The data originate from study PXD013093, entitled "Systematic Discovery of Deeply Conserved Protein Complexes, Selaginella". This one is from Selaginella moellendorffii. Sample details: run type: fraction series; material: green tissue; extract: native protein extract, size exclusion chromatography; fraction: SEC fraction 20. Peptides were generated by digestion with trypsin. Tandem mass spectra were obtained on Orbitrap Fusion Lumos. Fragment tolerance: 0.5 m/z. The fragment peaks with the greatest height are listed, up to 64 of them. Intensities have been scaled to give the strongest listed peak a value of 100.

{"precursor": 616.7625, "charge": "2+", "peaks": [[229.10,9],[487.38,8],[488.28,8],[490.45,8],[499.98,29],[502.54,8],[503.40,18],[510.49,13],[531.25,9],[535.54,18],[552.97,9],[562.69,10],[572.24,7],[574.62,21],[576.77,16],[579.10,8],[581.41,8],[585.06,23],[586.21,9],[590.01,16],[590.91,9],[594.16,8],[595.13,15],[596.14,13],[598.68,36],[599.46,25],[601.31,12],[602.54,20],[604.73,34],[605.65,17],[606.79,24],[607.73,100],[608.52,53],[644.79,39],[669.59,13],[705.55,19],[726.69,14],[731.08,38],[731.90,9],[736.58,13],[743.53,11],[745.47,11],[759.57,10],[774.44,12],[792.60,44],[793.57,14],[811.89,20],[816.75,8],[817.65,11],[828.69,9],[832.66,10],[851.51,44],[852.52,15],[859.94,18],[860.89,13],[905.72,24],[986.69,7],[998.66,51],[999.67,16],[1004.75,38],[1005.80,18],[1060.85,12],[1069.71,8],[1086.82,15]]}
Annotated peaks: 490.45 is y_4; 851.51 is y_7 +DDM; 998.66 is y_8 +M[Oxidation]; 499.98 is y_8^2+; 594.16 is b_5-H2O; 607.73 is precursor-H2O^2+; 852.52 is y_7 isotope; 999.67 is y_8 isotope
Top hit: YAM[Oxidation]DDMLETK
Confidence in the match: very strong
Next best: none in contention
Precursor error: +0.3 ppm | Explained intensity: 22% | Bond coverage: 3 of 9 | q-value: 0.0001 | Neutral mass: 1231.510 Da